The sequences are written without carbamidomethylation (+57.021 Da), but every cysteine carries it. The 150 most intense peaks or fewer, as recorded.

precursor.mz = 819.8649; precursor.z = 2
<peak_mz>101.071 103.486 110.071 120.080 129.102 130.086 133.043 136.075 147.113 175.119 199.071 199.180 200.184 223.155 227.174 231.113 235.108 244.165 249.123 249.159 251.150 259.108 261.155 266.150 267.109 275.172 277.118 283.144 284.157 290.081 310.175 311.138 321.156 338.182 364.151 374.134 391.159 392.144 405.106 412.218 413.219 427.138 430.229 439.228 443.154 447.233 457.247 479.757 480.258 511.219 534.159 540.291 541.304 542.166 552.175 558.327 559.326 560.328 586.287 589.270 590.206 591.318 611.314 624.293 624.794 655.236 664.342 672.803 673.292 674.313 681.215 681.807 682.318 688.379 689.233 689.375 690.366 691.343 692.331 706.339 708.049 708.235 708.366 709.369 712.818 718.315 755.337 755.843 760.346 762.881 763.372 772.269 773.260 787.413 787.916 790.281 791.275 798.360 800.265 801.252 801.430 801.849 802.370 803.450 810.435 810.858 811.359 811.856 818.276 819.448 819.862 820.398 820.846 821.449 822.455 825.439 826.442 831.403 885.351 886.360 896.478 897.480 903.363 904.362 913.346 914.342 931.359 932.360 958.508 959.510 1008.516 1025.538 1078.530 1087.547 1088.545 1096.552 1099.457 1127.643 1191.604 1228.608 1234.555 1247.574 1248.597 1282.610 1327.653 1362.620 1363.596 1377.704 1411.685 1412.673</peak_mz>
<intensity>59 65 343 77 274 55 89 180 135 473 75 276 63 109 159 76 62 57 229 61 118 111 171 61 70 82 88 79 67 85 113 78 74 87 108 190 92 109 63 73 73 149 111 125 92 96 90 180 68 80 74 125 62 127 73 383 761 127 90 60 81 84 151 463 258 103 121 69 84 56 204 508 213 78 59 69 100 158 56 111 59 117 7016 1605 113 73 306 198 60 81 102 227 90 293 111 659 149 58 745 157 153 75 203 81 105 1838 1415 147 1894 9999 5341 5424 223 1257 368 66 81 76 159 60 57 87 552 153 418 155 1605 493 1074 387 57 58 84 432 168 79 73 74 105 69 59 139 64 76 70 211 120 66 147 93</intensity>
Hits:
  EFDCEHIPATTYR: confident
Modified residues: only the fixed ones
Intensity explained: 50%
Bond coverage: 11 of 12
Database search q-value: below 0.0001
Measured neutral mass: 1637.715 Da
Peak annotations: 708.366 y6 | 819.862 prec++ | 810.858 prec-H2O++ | 709.369 y6 M+1 | 931.359 b7 | 811.359 prec-H2O++ M+1 | 958.508 y8 | 800.265 b6-H2O | 903.363 a7 | 681.807 y11++ | 932.360 b7 M+1 | 175.119 y1 | 624.293 y10++ | 1087.547 y9 | 913.346 b7-H2O | 959.510 y8 M+1 | 110.071 immonium H | 755.337 y12++ | 624.794 y10++ M+1 | 249.123 a2 | 1362.620 y11 | 681.215 b5 | 755.843 y12++ M+1 | 374.134 b3-H2O | 136.075 immonium Y | 479.757 y8++ | 1088.545 y9 M+1 | 691.343 y6-NH3 | 914.342 b7-H2O M+1 | 904.362 a7 M+1 | 611.314 y5 | 427.138 int(CEH) | 811.856 prec-H2O++ M+2 | 1247.574 y10 | 542.166 int(DCEH) | 439.228 y3 | 251.150 int(HI) | 259.108 b2-H2O | 392.144 b3 | 223.155 int(HI-CO) | 364.151 a3 | 133.043 immonium C(cam) | 277.118 b2 | 338.182 y2 | 290.081 int(CE) | 673.292 y11-NH3++ | 120.080 immonium F | 321.156 y2-NH3 | 534.159 b4-H2O | 1099.457 b9 | 552.175 b4 | 267.109 int(EH) | 672.803 y11-H2O++ | 480.258 y8++ M+1 | 405.106 int(DCE)

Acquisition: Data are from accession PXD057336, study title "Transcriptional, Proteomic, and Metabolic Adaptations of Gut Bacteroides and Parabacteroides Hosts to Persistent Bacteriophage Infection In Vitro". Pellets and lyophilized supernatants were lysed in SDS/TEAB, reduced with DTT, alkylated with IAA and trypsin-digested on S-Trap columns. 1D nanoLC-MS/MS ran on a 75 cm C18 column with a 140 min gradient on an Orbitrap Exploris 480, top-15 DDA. Digestion enzyme: trypsin. Recorded with HCD fragmentation (instrument: Orbitrap Exploris 480).